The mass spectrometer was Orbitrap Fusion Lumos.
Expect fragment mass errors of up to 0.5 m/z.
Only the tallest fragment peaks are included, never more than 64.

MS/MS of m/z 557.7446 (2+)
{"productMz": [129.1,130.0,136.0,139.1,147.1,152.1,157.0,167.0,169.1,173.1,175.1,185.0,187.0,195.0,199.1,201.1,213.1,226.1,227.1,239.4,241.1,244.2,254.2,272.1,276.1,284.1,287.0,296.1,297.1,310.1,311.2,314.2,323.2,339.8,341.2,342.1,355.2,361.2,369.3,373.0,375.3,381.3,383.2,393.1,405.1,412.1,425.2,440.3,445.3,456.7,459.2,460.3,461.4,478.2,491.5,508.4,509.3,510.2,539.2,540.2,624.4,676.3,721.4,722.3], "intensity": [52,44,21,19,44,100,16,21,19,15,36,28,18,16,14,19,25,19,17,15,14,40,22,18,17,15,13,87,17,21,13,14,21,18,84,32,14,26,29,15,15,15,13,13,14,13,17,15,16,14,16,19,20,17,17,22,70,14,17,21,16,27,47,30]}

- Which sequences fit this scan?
  * S[Phospho]PEPDPAPPK - 99%

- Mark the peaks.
  y1 +K: 147.1
y2 +P: 244.2
y3 +P: 341.2
y5 +PA: 509.3
y6 +D: 624.4
y7 +P: 721.4
y1-H2O: 129.1
y3-H2O: 323.2
b2-H3PO4: 167.0
b3-H3PO4: 296.1
b4-H3PO4: 393.1
b7-H3PO4: 676.3
y5 isotope: 510.2

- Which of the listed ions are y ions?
  y1, y2, y3, y5, y6 and y7.